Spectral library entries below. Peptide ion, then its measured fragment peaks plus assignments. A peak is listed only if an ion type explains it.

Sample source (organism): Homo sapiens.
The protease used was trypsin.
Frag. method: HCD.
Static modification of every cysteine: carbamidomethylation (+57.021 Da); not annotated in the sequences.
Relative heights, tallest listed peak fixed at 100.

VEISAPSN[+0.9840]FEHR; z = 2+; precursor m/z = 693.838
BEGIN PEAKS
159.08 1% [internal-SA],
175.12 7% [y1],
201.12 28% [a2],
215.14 4% [internal-EI-CO],
229.12 60% [b2],
243.13 2% [internal-EI],
254.15 7% [internal-ISA-H2O],
272.16 2% [internal-ISA],
295.15 1% [y2-NH3],
300.12 1% [internal-PSN[+0.9840]],
312.18 11% [y2],
342.20 7% [b3],
401.20 2% [internal-EISA],
411.23 6% [b4-H2O],
429.24 4% [b4],
441.22 2% [y3],
444.20 21% [y7^2+],
472.28 2% [a5],
479.72 8% [y8^2+],
482.26 4% [b5-H2O],
500.27 3% [b5],
523.24 5% [y9^2+],
579.78 7% [y10^2+],
588.29 12% [y4],
635.30 2% [y11-H2O^2+],
644.30 1% [y11^2+],
644.80 2% [y11^2+ iso1],
703.32 3% [y5],
713.29 2% [internal-PSN[+0.9840]FEH],
790.35 7% [y6],
870.38 5% [y7-NH3],
887.40 100% [y7],
958.44 20% [y8],
1027.46 2% [y9-H2O],
1045.47 47% [y9],
1158.56 18% [y10],
1287.60 2% [y11]
END PEAKS
Assignment confidence: near certain, 99%